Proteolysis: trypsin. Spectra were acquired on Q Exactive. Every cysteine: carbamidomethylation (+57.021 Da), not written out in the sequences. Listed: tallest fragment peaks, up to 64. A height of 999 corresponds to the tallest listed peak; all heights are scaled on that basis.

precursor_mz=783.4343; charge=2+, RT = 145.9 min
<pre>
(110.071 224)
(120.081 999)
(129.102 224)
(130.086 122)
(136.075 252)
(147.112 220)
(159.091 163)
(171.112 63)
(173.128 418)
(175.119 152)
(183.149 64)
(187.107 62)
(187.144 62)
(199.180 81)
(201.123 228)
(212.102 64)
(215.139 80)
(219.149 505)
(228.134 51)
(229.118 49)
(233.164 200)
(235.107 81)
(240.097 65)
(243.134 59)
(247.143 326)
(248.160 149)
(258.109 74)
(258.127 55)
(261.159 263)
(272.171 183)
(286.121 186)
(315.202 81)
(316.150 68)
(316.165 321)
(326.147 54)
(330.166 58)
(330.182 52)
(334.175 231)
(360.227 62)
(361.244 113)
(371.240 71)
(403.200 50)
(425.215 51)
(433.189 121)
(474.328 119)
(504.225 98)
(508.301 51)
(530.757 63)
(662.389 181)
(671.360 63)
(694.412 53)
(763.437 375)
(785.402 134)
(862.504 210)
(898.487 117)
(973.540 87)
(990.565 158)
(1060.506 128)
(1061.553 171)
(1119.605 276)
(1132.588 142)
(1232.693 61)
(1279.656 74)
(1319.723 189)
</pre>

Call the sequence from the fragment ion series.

With a charge of 2+, the precursor at m/z 783.4343 amounts to 1564.854 Da as a neutral molecule.

We read the y series from the C-terminus, starting from water plus a proton (19.018):
y1 147.112: +128.094 = K
y2 248.160: +101.048 = T
y3 361.244: +113.084 = L/I
y4 474.328: +113.084 = L/I
y6 662.389: +188.061 = perhaps G + M, or S + T (order unknown)
y7 763.437: +101.048 = T
y8 862.504: +99.067 = V
y9 990.565: +128.061 = Q
y10 1119.605: +129.040 = E
y11 1232.693: +113.088 = L/I
y12 1319.723: +87.030 = S
Beyond the last y ion, up to the whole peptide (MH+): 246.14 = perhaps F + V (order unknown)

The b series is read from the N-terminus and starts from a proton (1.007):
b2 247.143: +246.136 = perhaps F + V (order unknown)
b3 334.175: +87.032 = S

Reading, N- to C-terminus: [246.136]SLEQVT[188.061]LLTK (unresolved stretches are given as masses). Any L could be I.

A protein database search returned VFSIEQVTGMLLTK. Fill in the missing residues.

Gap 246.136 -> VF (246.137)
Gap 188.061 -> GM (188.062)
Total: 1564.853 Da calculated, 1564.854 Da from the precursor.

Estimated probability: 99%
Assignments: 120.081 immonium F, 129.102 y1-H2O, 130.086 y1-NH3, 147.112 y1, 173.128 int. SI-CO, 187.144 int. LT-CO, 201.123 int. SI, 215.139 int. LT, 219.149 a2, 228.134 int. QV, 235.107 int. FS, 240.097 int. EQ-H2O, 243.134 int. IE, 247.143 b2, 248.160 y2, 258.109 int. EQ, 316.165 b3-H2O, 330.166 int. SIE, 334.175 b3, 361.244 y3, 403.200 int. TGML, 474.328 y4, 662.389 y6, 763.437 y7, 862.504 y8, 973.540 y9-NH3, 990.565 y9, 1119.605 y10, 1232.693 y11, 1319.723 y12